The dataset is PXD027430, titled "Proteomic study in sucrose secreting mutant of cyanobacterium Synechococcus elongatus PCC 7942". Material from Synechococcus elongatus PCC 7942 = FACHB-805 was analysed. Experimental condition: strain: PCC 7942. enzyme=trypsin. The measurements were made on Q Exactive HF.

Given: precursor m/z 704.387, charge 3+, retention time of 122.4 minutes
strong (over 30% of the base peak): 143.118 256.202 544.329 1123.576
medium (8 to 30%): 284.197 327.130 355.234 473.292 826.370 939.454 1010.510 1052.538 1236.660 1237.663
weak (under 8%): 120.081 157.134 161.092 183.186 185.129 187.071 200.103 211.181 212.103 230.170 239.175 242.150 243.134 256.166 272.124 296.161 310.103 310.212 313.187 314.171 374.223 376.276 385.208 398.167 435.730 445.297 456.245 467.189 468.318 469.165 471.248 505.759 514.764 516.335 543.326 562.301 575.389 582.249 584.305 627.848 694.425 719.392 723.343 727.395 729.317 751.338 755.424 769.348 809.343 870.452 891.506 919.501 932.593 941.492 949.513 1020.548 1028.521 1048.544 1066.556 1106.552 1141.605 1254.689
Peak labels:
161.092 y2
374.223 b2
473.292 b3
544.329 b4
755.424 b6
870.452 b7
941.492 b8
1028.521 b9
1141.605 b10
1254.689 b11
256.166 y3-18
1010.510 b9-18
1237.663 b11-17
445.297 a3
516.335 a4
272.124 internal-EAA
296.161 internal-AIE-18
313.187 internal-IQA
314.171 internal-AIE
327.130 internal-PND
355.234 internal-LIQ
385.208 internal-AIEA
398.167 internal-APND
230.170 whole tag
Best match: [TMT6plex]-SGVAPNDASLIQAIEAALAA, 99%
Bonds covered: 10 of 19
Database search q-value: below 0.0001
Source protein: Glutathione peroxidase (SEF0013, Q79PF2)
Species: Synechococcus elongatus
Observed mass: 2110.139 Da